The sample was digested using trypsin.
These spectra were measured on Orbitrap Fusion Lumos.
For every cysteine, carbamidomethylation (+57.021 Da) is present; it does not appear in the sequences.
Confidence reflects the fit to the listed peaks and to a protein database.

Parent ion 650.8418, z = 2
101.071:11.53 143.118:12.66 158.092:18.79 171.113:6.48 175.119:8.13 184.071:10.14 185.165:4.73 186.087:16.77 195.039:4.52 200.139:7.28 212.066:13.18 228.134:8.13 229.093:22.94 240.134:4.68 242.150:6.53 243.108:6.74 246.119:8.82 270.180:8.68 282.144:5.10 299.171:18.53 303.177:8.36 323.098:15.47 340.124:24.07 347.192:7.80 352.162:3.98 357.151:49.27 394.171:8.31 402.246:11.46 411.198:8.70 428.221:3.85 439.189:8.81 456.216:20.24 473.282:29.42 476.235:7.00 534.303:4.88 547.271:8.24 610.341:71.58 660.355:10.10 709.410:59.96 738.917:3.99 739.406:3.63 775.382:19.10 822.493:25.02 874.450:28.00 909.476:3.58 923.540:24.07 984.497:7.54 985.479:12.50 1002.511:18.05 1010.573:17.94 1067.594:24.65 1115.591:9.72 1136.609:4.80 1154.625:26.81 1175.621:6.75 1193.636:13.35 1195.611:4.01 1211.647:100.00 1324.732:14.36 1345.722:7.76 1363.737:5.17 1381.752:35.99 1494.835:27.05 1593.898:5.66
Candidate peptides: {"NALQVDLAEAEK": "99%"}
Chemical formula: C55H93N15O21 | Theoretical neutral mass: 1299.6670 Da | Error: +1.5 ppm | Bond coverage: 8 of 11 | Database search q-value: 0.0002
Labelled peaks:
  874.450 y8
  775.382 y7
  158.092 a2
  299.171 b3
  1002.511 y9
  186.087 b2
  985.479 y9-NH3
  101.071 immonium Q
  660.355 y6
  1115.591 y10
  547.271 y5
  347.192 y3
  984.497 y9-H2O
  476.235 y4
  282.144 b3-NH3